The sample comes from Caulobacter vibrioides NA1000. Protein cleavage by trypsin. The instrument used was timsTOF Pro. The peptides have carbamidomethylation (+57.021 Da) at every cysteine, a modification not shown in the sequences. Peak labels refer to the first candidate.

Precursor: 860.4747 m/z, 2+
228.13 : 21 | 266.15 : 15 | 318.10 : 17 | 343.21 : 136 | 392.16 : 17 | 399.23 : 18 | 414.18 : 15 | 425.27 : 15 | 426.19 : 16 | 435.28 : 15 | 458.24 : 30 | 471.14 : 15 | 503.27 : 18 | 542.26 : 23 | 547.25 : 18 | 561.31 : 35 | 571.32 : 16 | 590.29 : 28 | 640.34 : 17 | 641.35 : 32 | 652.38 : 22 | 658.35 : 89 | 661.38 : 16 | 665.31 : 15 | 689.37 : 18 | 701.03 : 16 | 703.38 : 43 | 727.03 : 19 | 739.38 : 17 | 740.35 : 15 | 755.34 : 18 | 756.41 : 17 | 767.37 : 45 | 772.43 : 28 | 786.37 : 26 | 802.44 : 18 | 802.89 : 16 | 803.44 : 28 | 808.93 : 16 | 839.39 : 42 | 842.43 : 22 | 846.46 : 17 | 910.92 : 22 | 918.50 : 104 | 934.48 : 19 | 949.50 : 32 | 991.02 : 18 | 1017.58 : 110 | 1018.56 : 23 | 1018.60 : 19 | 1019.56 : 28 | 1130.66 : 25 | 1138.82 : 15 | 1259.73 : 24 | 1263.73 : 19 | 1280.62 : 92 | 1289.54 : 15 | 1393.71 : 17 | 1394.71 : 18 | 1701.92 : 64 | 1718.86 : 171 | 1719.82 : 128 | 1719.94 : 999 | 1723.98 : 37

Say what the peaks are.
y3 +PAR (343.21) | y4 +D (458.24) | y5 +I (571.32) | y6 +S (658.35) | y8 +FI (918.50) | y9 +V (1017.58) | y10 +I (1130.66) | b5 (590.29) | b6 +I (703.38) | b7 +V (802.44) | b8 +F (949.50) | b12++ (689.37) | y6-H2O (640.34) | precursor (1719.94)

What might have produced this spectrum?
AKDFQIVFISIDPAR
Assignment confidence: 99%

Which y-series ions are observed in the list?
y3, y4, y5, y6, y8, y9 and y10.